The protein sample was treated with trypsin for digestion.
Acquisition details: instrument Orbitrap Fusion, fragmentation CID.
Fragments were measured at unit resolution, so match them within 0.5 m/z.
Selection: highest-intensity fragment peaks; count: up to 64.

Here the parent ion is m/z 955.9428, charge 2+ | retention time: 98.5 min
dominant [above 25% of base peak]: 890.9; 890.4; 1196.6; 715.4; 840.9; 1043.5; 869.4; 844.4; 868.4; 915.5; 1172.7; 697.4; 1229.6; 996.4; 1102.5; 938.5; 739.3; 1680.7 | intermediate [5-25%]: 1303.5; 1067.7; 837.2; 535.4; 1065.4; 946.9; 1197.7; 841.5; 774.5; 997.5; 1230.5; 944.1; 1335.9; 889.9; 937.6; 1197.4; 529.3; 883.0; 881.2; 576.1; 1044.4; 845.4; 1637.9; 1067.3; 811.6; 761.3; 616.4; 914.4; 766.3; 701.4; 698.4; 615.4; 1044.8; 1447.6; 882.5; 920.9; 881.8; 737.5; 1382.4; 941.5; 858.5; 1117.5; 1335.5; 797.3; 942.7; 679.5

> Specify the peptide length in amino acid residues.
18 residues long.

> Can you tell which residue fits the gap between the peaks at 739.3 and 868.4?
Taking the difference yields 129.1, in agreement with glutamate (E), residue mass 129.0.

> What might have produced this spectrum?
AIEGASSVEAQEYTDEVL
Confidence in the match: high, 99%

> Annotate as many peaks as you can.
529.3 (b6), 616.4 (b7), 697.4 (b8-H2O), 698.4 (b8-H2O M+1), 715.4 (b8), 739.3 (y6), 844.4 (b9), 845.4 (b9 M+1), 868.4 (y7), 915.5 (b10), 946.9 (precursor-H2O++), 996.4 (y8), 997.5 (y8 M+1), 1043.5 (b11), 1044.4 (b11 M+1), 1172.7 (b12), 1196.6 (y10), 1335.5 (b13), 1680.7 (b16)

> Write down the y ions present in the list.
y6, y7, y8 and y10.

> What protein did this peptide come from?
Uncharacterized protein (AB1Y20_014577, A0AB34IEK0), residues 100 to 117.